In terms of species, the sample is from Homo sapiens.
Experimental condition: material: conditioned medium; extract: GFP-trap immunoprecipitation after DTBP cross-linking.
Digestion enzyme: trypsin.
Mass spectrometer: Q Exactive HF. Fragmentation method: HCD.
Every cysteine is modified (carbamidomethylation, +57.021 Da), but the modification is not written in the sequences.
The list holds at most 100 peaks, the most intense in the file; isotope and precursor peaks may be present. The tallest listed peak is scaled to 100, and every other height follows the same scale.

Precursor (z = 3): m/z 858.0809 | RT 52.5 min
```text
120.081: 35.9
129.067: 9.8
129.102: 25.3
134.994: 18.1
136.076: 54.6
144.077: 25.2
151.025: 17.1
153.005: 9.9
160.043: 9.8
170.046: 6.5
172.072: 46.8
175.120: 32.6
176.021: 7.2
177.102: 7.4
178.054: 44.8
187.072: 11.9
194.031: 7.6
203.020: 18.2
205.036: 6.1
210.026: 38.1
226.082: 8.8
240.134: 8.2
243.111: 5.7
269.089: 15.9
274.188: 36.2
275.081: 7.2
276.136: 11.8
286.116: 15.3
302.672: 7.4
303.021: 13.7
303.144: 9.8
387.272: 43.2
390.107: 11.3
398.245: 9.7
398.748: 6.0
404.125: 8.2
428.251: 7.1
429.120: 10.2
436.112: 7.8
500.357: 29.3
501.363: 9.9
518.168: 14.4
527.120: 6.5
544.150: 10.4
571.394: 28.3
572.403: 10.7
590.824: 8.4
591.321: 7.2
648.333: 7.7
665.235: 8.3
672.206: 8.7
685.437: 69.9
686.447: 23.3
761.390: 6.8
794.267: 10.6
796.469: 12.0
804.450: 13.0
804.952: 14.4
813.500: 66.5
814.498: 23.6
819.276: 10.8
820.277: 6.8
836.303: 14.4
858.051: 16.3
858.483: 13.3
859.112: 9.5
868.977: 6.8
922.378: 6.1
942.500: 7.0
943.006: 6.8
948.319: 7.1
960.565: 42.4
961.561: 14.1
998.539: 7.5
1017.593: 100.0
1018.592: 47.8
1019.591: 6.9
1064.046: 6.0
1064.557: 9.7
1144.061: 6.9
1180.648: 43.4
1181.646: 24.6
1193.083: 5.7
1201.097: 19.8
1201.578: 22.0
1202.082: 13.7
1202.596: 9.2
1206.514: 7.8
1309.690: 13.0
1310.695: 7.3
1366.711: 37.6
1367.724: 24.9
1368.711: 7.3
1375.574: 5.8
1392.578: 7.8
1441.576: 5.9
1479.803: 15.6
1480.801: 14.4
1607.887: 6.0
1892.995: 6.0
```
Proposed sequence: (carb)-QNCDQFEKLGEYGFQNALIVR 0.35
Precursor neutral mass: 2571.221 Da
Assigned peaks: 120.081 = imm(F), 136.076 = imm(Y), 144.077 = a1, 172.072 = b1, 175.120 = y1, 187.072 = internal-GE, 243.111 = internal-QN, 269.089 = b2-NH3, 274.188 = y2, 275.081 = internal-NC, 276.136 = internal-QF, 286.116 = b2, 387.272 = y3, 390.107 = internal-NCD, 404.125 = internal-CDQ, 428.251 = internal-EKLG, 429.120 = b3-NH3, 500.357 = y4, 501.363 = y4 iso1, 518.168 = internal-NCDQ, 544.150 = b4-NH3, 571.394 = y5, 572.403 = y5 iso1, 590.824 = y10(2+), 591.321 = y10(2+) iso1, 672.206 = b5-NH3, 685.437 = y6, 796.469 = y7-NH3, 804.450 = y14(2+), 804.952 = y14(2+) iso1, 813.500 = y7, 814.498 = y7 iso1, 819.276 = b6-NH3, 820.277 = b6-NH3 iso1, 836.303 = b6, 868.977 = y15(2+), 942.500 = y16(2+), 943.006 = y16(2+) iso1, 948.319 = b7-NH3, 960.565 = y8, 961.561 = y8 iso1, 1017.593 = y9, 1018.592 = y9 iso1, 1019.591 = y9 iso2, 1064.046 = y18(2+), 1064.557 = y18(2+) iso1, 1144.061 = y19(2+), 1180.648 = y10, 1181.646 = y10 iso1, 1201.097 = y20(2+), 1206.514 = b9, 1309.690 = y11, 1310.695 = y11 iso1, 1366.711 = y12, 1367.724 = y12 iso1, 1375.574 = b11-NH3, 1392.578 = b11, 1479.803 = y13, 1480.801 = y13 iso1, 1607.887 = y14